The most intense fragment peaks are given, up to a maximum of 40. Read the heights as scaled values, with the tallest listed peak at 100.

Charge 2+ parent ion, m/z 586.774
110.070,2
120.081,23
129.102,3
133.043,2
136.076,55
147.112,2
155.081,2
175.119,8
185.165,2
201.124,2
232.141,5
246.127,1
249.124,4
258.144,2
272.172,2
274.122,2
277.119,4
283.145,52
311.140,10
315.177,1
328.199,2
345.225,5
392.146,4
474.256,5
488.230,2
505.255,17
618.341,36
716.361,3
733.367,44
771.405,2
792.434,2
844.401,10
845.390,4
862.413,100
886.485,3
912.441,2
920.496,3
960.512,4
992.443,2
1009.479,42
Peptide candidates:
* YFEDLC(+57.02)LGR (confidence 0.99)
Mods: carbamidomethylation on C6
Elemental formula: C52H77N13O16S
Calculated monoisotopic mass: 1171.5332 Da
Backbone bonds with an ion: 8 of 8
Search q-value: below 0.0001
Protein: Peptidase M13 N-terminal domain-containing protein (g.14296, A0A1B6FVN9)
Residues whose order the peaks leave open: none
Assignments:
m/z 175.119: y1
m/z 232.141: y2
m/z 345.225: y3
m/z 505.255: y4
m/z 618.341: y5
m/z 733.367: y6
m/z 862.413: y7
m/z 1009.479: y8
m/z 311.140: b2
m/z 328.199: y3-NH3
m/z 488.230: y4-NH3
m/z 844.401: y7-H2O
m/z 845.390: y7-NH3
m/z 992.443: y8-NH3
m/z 283.145: a2
m/z 246.127: internal-LC(+57.02)-CO
m/z 249.124: internal-FE-CO
m/z 274.122: internal-LC(+57.02)
m/z 277.119: internal-FE
m/z 392.146: internal-FED
m/z 120.081: F immonium
m/z 133.043: C(cam) immonium
m/z 136.076: Y immonium

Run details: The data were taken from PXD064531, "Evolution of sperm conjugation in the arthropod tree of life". The peptides result from digestion with trypsin. The data come from Orbitrap Fusion Lumos.